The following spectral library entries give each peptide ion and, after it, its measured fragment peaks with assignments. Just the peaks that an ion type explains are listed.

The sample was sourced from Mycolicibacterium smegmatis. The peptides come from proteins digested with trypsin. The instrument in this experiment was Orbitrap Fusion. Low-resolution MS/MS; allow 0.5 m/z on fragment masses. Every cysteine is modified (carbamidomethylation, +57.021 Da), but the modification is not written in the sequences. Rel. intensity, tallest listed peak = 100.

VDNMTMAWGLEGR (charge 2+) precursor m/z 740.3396
159.06(82) (imm(W))
175.05(61) (y1)
187.07(35) (a2)
214.14(18) (y2-H2O)
215.18(23) (b2)
232.11(62) (y2)
329.10(62) (b3)
361.16(24) (y3)
460.07(30) (b4 or y8++)
474.14(24) (y4)
531.32(56) (y5)
717.38(82) (y6)
718.31(33) (y6 13C)
788.40(53) (y7)
919.57(66) (y8)
1020.52(100) (y9)
1021.41(27) (y9 13C)
1151.58(27) (y10)
Match probability: 0.99

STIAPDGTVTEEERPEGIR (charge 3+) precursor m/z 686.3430
170.99(13) (b2-H2O)
175.12(17) (y1)
188.95(8) (b2)
284.13(43) (b3-H2O)
288.21(9) (y2)
302.09(9) (b3)
345.32(18) (y3)
355.21(7) (b4-H2O)
557.77(13) (y9++)
562.44(18) (y15+++)
571.42(12) (y5)
608.33(13) (y10++)
658.18(17) (y11++)
737.04(90) (y13++)
794.80(31) (y14++)
843.29(100) (y15++)
878.70(39) (y16++)
935.35(8) (y17++)
967.47(37) (y8-H2O)
968.56(16) (y8-H2O 13C)
Match probability: 0.99